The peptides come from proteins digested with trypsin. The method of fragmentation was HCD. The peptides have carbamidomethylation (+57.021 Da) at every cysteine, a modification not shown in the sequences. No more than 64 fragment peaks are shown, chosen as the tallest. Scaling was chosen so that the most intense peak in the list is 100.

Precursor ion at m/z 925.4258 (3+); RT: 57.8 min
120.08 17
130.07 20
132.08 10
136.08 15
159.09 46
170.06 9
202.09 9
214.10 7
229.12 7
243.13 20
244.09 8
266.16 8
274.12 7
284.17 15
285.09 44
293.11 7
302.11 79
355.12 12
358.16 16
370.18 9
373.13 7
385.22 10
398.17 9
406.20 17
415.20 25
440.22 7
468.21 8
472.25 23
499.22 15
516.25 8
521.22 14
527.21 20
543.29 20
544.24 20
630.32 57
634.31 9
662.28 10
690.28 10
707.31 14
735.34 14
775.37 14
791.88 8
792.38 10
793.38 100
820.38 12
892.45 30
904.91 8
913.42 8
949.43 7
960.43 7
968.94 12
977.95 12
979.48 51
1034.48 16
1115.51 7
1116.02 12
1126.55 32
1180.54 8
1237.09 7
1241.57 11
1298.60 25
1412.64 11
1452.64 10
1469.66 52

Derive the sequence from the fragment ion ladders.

The precursor at m/z 925.4258 with charge 3+ has a neutral mass of 2773.256 Da.

y series from the C-terminal end, starting value H2O + H+ (19.018):
y2 284.17: +265.15 = possibly H + K
y3 385.22: +101.05 = T
y4 472.25: +87.03 = S
y5 543.29: +71.04 = A
y6 630.32: +87.03 = S
y7 793.38: +163.06 = Y
y8 892.45: +99.07 = V
y9 979.48: +87.03 = S
y10 1126.55: +147.07 = F
y11 1241.57: +115.02 = D
y12 1298.60: +57.03 = G
y13 1412.64: +114.04 = N
y14 1469.66: +57.02 = G
MH+ minus the last y ion: 1304.60 = a gap, not read here

b ladder from the N-terminus, baseline proton = 1.007:
b2 302.11: +301.10 = possibly D + W
b3 415.20: +113.09 = L/I
b4 544.24: +129.04 = E
b5 707.31: +163.07 = Y
b6 820.38: +113.07 = L/I
b7 949.43: +129.05 = maybe E

Joining the ladders at b 949.43 and y 1469.66: 356.18 = a gap, not read here

Together the steps give [301.10 Da]LEYL[129.05 Da][356.18 Da]GNGDFSVYSAST[265.15 Da], with each open stretch written as its mass. Read L as L or I.

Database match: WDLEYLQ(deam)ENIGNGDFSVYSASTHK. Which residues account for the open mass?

301.10: WD, 301.106 by calculation
129.05: Q(deam), 129.043 by calculation
356.18: ENI, 356.170 by calculation
265.15: HK, 265.154 by calculation
Calculated mass 2773.251 Da; observed 2773.256 Da.

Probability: 95%
Competing matches: WDLEYLQEN(deam)IGNGDFSVYSASTHK (confidence 5%)
Interpreted peaks under the best match:
m/z 793.38: y7
m/z 302.11: b2
m/z 630.32: y6
m/z 1469.66: y14
m/z 979.48: y9
m/z 159.09: W immonium
m/z 1126.55: y10
m/z 892.45: y8
m/z 415.20: b3
m/z 1298.60: y12
m/z 472.25: y4
m/z 243.13: int LE
m/z 544.24: b4
m/z 543.29: y5
m/z 406.20: int LEY
m/z 120.08: F immonium
m/z 358.16: int DLE
m/z 1034.48: y19(2+)
m/z 284.17: y2
m/z 136.08: Y immonium
m/z 707.31: b5
m/z 735.34: y14(2+)
m/z 775.37: y7-H2O
m/z 521.22: int DLEY
m/z 355.12: int Q(deam)EN-H2O
m/z 820.38: b6
m/z 1116.02: y20(2+)
m/z 968.94: y18-H2O(2+)
m/z 977.95: y18(2+)
m/z 1412.64: y13
m/z 1241.57: y11
m/z 792.38: y15(2+)+i
m/z 385.22: y3
m/z 1452.64: y14-NH3
m/z 904.91: y17-NH3(2+)
m/z 266.16: y2-H2O
m/z 913.42: y17(2+)
m/z 244.09: int EN
m/z 791.88: y15(2+)
m/z 1180.54: y21(2+)
m/z 516.25: a4
m/z 949.43: b7
m/z 373.13: int Q(deam)EN
m/z 274.12: a2
m/z 293.11: int EY
m/z 229.12: int DL
m/z 1237.09: y22(2+)